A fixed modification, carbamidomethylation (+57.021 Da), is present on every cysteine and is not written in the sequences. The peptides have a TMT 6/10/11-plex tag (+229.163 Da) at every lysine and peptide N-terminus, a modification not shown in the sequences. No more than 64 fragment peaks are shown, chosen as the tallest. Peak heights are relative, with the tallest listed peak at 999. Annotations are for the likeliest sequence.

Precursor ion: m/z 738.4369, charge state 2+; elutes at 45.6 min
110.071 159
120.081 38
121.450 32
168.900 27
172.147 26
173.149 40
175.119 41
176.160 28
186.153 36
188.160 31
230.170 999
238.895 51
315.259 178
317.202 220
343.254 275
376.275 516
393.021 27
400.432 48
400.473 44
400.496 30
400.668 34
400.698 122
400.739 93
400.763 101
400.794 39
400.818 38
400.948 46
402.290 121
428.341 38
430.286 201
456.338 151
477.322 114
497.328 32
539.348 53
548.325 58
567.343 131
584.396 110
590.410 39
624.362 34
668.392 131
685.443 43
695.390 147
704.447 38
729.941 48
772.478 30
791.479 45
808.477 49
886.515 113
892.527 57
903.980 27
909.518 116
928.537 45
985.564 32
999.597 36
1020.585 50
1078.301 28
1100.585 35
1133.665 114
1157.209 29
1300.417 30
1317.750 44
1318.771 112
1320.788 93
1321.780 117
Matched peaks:
376.28	y1
548.33	y3
695.39	y4
808.48	y5
909.52	y6
317.20	b1
430.29	b2
567.34	b3
668.39	b4
928.54	b6
985.56	b7
1100.59	b8
402.29	a2
539.35	a3
110.07	imm H
120.08	imm F
230.17	cleaved tag
Call: SIHTLFGDK
Estimated probability: 70%
Next best: SLHTLFGDK 25%
The I/L forms fit the peaks equally well.

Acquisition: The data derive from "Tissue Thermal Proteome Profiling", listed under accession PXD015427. The sample is from Rattus norvegicus. enzyme=trypsin. Instrument and fragmentation method: Q Exactive, HCD.